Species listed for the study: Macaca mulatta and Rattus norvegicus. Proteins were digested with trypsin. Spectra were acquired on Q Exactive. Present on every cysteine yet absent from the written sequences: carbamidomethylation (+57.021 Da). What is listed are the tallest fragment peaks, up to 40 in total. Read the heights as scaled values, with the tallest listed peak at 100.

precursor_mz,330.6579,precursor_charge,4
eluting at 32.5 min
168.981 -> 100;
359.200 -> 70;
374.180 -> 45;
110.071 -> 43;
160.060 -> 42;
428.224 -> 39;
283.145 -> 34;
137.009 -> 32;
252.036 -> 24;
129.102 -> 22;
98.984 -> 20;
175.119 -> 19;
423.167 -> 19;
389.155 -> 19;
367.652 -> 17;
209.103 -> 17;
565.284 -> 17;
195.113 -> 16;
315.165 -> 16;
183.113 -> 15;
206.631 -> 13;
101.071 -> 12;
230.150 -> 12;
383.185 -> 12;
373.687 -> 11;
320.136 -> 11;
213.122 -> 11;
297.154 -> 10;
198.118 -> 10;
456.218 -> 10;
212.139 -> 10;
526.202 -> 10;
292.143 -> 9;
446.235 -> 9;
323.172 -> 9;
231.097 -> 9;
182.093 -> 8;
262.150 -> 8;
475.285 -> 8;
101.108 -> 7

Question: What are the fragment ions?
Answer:
- y1 +R, 175.12
- y2 +S, 262.15
- y3 +P, 359.20
- y4 +S[Phospho], 526.20
- y6(2+) +AH, 367.65
- b2 +KT, 230.15
- y4-98, 428.22
- y5-98, 565.28
- y5-98(2+), 283.15
- y7-17(2+), 423.17
- b2-18, 212.14
- b2-17, 213.12
- a1, 101.11
- Imm-Q, 101.07
- Imm-H, 110.07

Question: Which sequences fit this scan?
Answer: KTEVQAHS[Phospho]PSR
Match confidence: confident

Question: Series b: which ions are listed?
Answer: b2.